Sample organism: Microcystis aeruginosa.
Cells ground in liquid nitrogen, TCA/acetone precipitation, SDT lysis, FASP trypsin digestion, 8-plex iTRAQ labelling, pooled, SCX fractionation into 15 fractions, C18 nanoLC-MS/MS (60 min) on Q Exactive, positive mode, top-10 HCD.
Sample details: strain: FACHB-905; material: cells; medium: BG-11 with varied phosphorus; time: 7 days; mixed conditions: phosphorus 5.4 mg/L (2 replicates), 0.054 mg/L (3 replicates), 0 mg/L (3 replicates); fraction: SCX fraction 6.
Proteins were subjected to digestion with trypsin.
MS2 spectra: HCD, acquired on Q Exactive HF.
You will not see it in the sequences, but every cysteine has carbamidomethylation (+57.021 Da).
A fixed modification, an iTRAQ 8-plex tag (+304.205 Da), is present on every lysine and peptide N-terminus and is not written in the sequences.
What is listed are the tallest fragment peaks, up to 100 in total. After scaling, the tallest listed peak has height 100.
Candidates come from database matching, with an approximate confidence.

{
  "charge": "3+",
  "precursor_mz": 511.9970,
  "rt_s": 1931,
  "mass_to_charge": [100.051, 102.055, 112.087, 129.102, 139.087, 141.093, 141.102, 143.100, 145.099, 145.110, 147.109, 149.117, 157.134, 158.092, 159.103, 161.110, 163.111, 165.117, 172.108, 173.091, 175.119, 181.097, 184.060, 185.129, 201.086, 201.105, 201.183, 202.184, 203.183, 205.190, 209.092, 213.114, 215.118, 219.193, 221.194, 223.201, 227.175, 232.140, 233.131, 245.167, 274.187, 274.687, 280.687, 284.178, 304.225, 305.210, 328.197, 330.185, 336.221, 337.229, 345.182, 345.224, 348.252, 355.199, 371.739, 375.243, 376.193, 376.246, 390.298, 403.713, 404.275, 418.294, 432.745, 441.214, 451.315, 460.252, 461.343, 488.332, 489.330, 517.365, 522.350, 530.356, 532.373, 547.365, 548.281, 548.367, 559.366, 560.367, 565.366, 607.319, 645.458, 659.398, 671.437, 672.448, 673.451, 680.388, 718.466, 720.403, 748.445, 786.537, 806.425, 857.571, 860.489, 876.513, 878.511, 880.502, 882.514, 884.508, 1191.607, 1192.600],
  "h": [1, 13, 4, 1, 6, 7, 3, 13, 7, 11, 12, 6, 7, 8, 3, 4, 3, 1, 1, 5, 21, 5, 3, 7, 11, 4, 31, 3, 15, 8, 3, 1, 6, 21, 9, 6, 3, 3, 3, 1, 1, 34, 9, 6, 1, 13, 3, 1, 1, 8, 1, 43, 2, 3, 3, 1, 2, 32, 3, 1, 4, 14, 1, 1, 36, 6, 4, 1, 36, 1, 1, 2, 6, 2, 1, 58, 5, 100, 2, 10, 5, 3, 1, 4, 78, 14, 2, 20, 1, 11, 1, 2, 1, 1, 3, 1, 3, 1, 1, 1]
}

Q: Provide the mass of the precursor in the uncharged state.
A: The neutral mass is 1532.969 Da, from (m/z − 1.00728) × 3.

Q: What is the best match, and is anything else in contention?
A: ALALLAEPK
Chance of being right: 99%

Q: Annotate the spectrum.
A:
102.055 imm E
157.134 int(LA-CO)
173.091 int(AE-CO)
185.129 int(LA)
201.086 int(AE)
227.175 int(LL)
274.687 y2++
305.210 whole tag
348.252 a1+
376.246 b1+
451.315 y1+
489.330 b2+
530.356 y2-H2O+
532.373 a3+
548.367 y2+
560.367 b3+
645.458 a4+
659.398 y3-H2O+
673.451 b4+
748.445 y4+
786.537 b5+
857.571 b6+

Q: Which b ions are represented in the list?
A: b1, b2, b3, b4, b5 and b6.

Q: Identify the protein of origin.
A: DNA topoisomerase 1 (topA, B0JHS3), residues 770 to 778.

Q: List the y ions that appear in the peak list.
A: y1, y2 and y4.